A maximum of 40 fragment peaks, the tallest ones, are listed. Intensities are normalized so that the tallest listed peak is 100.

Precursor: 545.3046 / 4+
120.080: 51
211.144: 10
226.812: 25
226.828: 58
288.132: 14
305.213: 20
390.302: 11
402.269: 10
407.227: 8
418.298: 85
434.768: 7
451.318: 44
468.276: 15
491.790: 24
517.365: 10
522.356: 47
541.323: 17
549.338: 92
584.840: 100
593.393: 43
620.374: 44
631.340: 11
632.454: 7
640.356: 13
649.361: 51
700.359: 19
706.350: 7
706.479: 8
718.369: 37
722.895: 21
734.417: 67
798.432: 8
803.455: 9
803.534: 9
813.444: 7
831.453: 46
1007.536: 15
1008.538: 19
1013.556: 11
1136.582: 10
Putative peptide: (tmtpro)-LMANFESVNFNRK(tmtpro), 99%
Chemical formula: C85[13C]14H158N22[15N]4O26S
Cleavages seen: 10 of 12
Measured neutral mass: 2177.189 Da
Assignments:
m/z 120.080: F immonium
m/z 305.213: cleaved tag
m/z 390.302: a1
m/z 418.298: b1
m/z 434.768: y4^2+
m/z 451.318: y1
m/z 491.790: y5^2+
m/z 541.323: y6^2+
m/z 549.338: b2
m/z 584.840: y7^2+
m/z 620.374: b3
m/z 640.356: y8-H2O^2+
m/z 649.361: y8^2+
m/z 722.895: y9^2+
m/z 734.417: b4

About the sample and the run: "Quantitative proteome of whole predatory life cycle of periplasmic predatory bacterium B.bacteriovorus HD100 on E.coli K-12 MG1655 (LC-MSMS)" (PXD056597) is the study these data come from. The sample derives from Bdellovibrio bacteriovorus HD100. Sample details: strain: HD100 and K-12 MG1655; material: cell pellet; genotype: wild type; medium: Ca/HEPES buffer. The protein sample was treated with trypsin for digestion. Acquired on Orbitrap Fusion Lumos.